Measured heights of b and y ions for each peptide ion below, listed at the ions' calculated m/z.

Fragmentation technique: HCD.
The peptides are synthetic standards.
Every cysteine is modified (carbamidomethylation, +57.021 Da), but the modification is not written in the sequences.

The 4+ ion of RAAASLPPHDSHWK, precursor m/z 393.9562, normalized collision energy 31
147.11/140 (y1)
228.15/60 (b2)
279.15/50 (y4²⁺)
299.18/360 (b3)
333.19/180 (y2)
334.20/20 (b7²⁺)
335.16/90 (y8³⁺)
370.22/300 (b4)
405.19/390 (y6²⁺)
453.71/529 (y7²⁺)
457.25/999 (b5)
470.25/10 (y3)
502.24/779 (y8²⁺)
557.28/90 (y4)
570.34/170 (b6)
672.31/230 (y5)
809.37/160 (y6)
906.42/210 (y7)
1003.47/40 (y8)

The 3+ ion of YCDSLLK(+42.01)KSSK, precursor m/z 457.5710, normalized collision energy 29
147.11/110 (y1)
234.14/70 (y2)
310.19/40 (y5²⁺)
321.18/170 (y3)
324.10/140 (b2)
366.73/90 (y6²⁺)
423.28/90 (y7²⁺)
439.13/40 (b3)
449.27/210 (y4)
466.79/260 (y8²⁺)
524.31/599 (y9²⁺)
526.16/50 (b4)
604.32/999 (y10²⁺)
619.38/360 (y5)
639.24/30 (b5)
732.46/280 (y6)
752.33/10 (b6)
845.55/70 (y7)
932.58/90 (y8)
1047.60/30 (y9)

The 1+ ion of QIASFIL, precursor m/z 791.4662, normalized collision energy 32
242.15/999 (b2)
313.19/801 (b3)
400.22/444 (b4)
547.29/456 (b5)

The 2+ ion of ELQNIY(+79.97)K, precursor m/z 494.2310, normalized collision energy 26
147.11/190 (y1)
243.13/120 (b2)
371.19/30 (b3)
373.17/250 (y5²⁺)
390.14/949 (y2)
429.71/90 (y6²⁺)
485.24/30 (b4)
503.23/430 (y3)
617.27/999 (y4)
745.33/210 (y5)
858.41/20 (y6)

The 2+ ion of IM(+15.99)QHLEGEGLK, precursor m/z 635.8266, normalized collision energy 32
147.11/649 (y1)
260.20/140 (y2)
261.13/490 (b2)
317.22/490 (y3)
389.19/170 (b3)
441.74/400 (y8²⁺)
446.26/60 (y4)
477.72/30 (b8²⁺)
503.28/539 (y5)
505.77/150 (y9²⁺)
506.23/90 (b9²⁺)
526.24/250 (b4)
579.28/999 (y10²⁺)
632.33/609 (y6)
639.33/170 (b5)
745.41/739 (y7)
768.37/150 (b6)
825.39/40 (b7)
882.47/759 (y8)
954.43/90 (b8)
1010.53/410 (y9)
1011.46/300 (b9)
1124.54/90 (b10)
1157.56/40 (y10)